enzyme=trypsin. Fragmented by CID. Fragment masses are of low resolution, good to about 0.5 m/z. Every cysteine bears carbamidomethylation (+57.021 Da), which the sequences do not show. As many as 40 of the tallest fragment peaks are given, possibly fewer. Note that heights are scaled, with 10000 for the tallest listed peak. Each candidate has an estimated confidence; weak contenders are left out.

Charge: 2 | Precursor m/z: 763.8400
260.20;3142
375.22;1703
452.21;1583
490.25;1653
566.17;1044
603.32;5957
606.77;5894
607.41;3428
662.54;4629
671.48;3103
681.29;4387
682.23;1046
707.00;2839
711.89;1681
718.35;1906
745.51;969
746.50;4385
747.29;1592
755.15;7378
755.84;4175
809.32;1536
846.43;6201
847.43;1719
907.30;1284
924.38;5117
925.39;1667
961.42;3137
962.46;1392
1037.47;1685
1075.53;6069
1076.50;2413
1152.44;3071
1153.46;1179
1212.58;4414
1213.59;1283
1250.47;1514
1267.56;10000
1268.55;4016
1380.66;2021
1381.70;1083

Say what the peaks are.
mz,ion
260.20,y(2) +LK
375.22,y(3) +D
490.25,y(4) +D
603.32,y(5) +I
718.35,y(6) +D
846.43,y(8) +GA
961.42,y(9) +D
1075.53,y(10) +N
1212.58,y(11) +H
606.77,y(11)^2+
671.48,y(12)^2+ +E
707.00,y(13)^2+ +A
452.21,b(4)
566.17,b(5) +N
681.29,b(6) +D
809.32,b(8) +GA
924.38,b(9) +D
1037.47,b(10) +I
1152.44,b(11) +D
1267.56,b(12) +D
1380.66,b(13) +L
907.30,b(9)-NH3
1250.47,b(12)-NH3
755.15,p-H2O^2+
682.23,b(6) iso1
847.43,y(8) iso1
925.39,b(9) iso1
962.46,y(9) iso1
1076.50,y(10) iso1
1153.46,b(11) iso1
1213.59,y(11) iso1
1268.55,b(12) iso1
1381.70,b(13) iso1

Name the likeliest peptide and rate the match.
1) NAEHNDGADIDDLK (99%)